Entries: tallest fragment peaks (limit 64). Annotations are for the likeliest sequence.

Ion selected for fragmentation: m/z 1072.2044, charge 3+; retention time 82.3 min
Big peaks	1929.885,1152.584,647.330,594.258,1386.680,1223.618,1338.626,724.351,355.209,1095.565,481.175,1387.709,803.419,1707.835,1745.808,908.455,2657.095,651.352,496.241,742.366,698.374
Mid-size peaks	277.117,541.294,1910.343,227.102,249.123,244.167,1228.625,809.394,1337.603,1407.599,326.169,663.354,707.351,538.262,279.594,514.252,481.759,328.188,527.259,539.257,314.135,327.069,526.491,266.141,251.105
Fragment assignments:
355.209 → y3 +HAK
541.294 → y4 +W
1095.565 → y9
1152.584 → y10 +G
1223.618 → y11 +A
1386.680 → y12 +Y
1745.808 → y15 +PMM
1929.885 → y17 +PS
328.188 → b3 +VLD
742.366 → b7
1228.625 → y22-NH3++
724.351 → b7-H2O
314.135 → PES internal
514.252 → PESTV internal
Proposed sequence: VLDPESTVIAIFPSPMMYAGPTEVQWHAK
Reliability: highly likely
Mods: none
Calculated monoisotopic mass: 3213.5879 Da
Matched intensity: 39%
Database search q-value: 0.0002
Protein's organism: Elysia crispata
Precursor neutral mass: 3213.591 Da

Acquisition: Origin (species): Elysia crispata. Recorded for this sample: material: mucus; time: adult. Digestion of the proteins employed trypsin. How were the spectra acquired? On Q Exactive, using HCD.